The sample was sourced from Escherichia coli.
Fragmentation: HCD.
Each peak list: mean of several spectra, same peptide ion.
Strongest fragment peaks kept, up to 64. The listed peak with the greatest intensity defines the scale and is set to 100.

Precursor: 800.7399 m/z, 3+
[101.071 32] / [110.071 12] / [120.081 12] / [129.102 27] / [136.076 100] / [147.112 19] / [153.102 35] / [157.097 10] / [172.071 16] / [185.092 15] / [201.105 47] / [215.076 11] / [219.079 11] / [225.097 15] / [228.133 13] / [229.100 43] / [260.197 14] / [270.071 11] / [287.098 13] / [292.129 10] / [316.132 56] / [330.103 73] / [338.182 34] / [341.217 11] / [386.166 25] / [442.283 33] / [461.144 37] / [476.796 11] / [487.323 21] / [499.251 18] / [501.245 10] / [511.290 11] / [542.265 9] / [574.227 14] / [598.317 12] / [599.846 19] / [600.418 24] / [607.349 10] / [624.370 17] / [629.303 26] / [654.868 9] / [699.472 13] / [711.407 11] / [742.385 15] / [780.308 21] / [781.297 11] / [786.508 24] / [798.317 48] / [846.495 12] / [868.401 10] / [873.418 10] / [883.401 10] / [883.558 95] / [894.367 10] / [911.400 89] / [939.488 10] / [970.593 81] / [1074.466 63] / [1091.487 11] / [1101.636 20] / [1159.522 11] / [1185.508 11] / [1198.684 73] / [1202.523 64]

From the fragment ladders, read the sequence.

The precursor ion at m/z 800.7399 carries charge 3+, so its neutral mass is 2399.198 Da.

y ladder (C-terminus first), start = water + proton (19.018):
y1 147.112: +128.094 = K
y2 260.197: +113.085 = L/I
y4 487.323: +227.126 = a gap (could be A + R, or L/I + N, or Q + V, in either order)
y6 699.472: +212.149 = a gap (could be L/I + V, in either order)
y7 786.508: +87.036 = S
y8 883.558: +97.050 = P
y9 970.593: +87.035 = S
y10 1101.636: +131.043 = M
y11 1198.684: +97.048 = P
MH+ - last y ion: 1201.52 = a gap, not read here

The b series goes from the N-terminus, and its starting value is a proton (1.007):
b(n) 215.076: +214.069 = a gap, not read here
b(n) 330.103: +115.027 = D
b(n) 461.144: +131.041 = M
b(n) 574.227: +113.083 = L/I
b(n) 798.317: +224.090 = a gap (could be H + S, in either order)
b(n) 911.400: +113.083 = L/I
b(n) 1074.466: +163.066 = Y
b(n) 1202.523: +128.057 = Q

Sequence with mass gaps: (214.069 Da)DML(224.090 Da)LYQPMSPS(212.149 Da)(227.126 Da)LK. L is written for L/I.

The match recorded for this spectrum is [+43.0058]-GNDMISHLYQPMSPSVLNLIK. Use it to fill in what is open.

214.069 = [+43.0058]-GN (calculated 214.070)
224.090 = SH (calculated 224.091)
212.149 = VL (calculated 212.152)
227.126 = NL (calculated 227.127)
The peptide's calculated mass is 2399.198 Da.

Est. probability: 0.99
Annotated peaks:
- imm(Q), 101.071
- imm(H), 110.071
- y1-H2O, 129.102
- imm(Y), 136.076
- y1, 147.112
- internal SP-CO, 157.097
- internal SP, 185.092
- internal PM-CO, 201.105
- b2, 215.076
- internal MS, 219.079
- internal SH, 225.097
- internal LN, 228.133
- internal PM, 229.100
- y2, 260.197
- internal YQ, 292.129
- internal PMS, 316.132
- b3, 330.103
- internal ISH, 338.182
- internal LNL, 341.217
- y8++, 442.283
- b4, 461.144
- y9-H2O++, 476.796
- y4, 487.323
- internal SHLY, 501.245
- internal PSVLN, 511.290
- internal HLYQ, 542.265
- b5, 574.227
- y11++, 599.846
- internal PSVLNL, 624.370
- y12-H2O++, 654.868
- y6, 699.472
- b7-H2O, 780.308
- b7-NH3, 781.297
- y7, 786.508
- b7, 798.317
- a8, 883.401
- y8, 883.558
- b8, 911.400
- y9, 970.593
- b9, 1074.466
- y10, 1101.636
- y11, 1198.684
- b10, 1202.523